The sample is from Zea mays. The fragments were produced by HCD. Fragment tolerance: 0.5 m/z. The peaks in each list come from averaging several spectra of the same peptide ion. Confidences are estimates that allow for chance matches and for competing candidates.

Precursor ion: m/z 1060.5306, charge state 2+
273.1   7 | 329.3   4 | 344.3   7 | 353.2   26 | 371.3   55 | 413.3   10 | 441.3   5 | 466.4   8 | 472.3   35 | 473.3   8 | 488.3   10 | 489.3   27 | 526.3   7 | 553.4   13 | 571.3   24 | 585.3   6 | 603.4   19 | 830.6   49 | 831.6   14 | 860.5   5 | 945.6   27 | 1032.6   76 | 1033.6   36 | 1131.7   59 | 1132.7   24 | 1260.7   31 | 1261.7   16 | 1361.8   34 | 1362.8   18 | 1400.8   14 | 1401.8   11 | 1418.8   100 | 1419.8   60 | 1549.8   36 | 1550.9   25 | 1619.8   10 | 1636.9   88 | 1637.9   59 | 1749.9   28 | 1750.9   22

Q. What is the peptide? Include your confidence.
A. EAAVISMGTEVSDLDLSNIR
Conf.: confident, 99%

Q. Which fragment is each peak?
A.
b4-H2O 353.2
b4 371.3
b5-H2O 466.4
y4 489.3
b6-H2O 553.4
b6 571.3
y5-NH3 585.3
y7 830.6
y7 isotope 831.6
b9 860.5
y8 945.6
y9 1032.6
y9 isotope 1033.6
y10 1131.7
y10 isotope 1132.7
y11 1260.7
y11 isotope 1261.7
y12 1361.8
y12 isotope 1362.8
y13-H2O 1400.8
y13 1418.8
y13 isotope 1419.8
y14 1549.8
y14 isotope 1550.9
y15-NH3 1619.8
y15 1636.9
y15 isotope 1637.9
y16 1749.9
y16 isotope 1750.9

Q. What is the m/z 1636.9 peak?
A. Ion: y15. m/z: 1636.9. Corresponds to the last 15 residues (SMGTEVSDLDLSNIR), charge 1+.

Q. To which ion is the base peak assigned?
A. The annotation at m/z 1418.8 is y13, which stands for the last 13 residues (GTEVSDLDLSNIR), charge 1+.